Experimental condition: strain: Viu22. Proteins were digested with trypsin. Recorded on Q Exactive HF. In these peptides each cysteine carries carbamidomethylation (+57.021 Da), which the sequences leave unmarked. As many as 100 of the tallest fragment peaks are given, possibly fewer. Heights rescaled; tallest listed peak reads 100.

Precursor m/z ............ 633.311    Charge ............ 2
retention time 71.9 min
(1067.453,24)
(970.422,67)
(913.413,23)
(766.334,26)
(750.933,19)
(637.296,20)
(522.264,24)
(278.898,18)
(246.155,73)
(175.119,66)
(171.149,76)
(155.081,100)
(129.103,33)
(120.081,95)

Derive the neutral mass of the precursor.
Neutral mass: 1264.607 Da; formula: (m/z − 1.00728) × 2.

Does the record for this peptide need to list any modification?
None to report.

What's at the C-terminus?
Arginine [R].

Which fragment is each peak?
120.081 -> immonium F, 155.081 -> internal PG, 171.149 -> a2, 175.119 -> y1, 246.155 -> y2, 522.264 -> y4, 637.296 -> y5, 766.334 -> y6, 913.413 -> y7, 970.422 -> y8

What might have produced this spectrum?
  VVPGFEDFEAR (confidence 99%)

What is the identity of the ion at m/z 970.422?
The peak at m/z 970.422 belongs to y8, i.e. the last 8 residues (GFEDFEAR), charge 1+.

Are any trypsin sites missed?
No missed sites.

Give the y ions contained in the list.
y1, y2, y4, y5, y6, y7 and y8.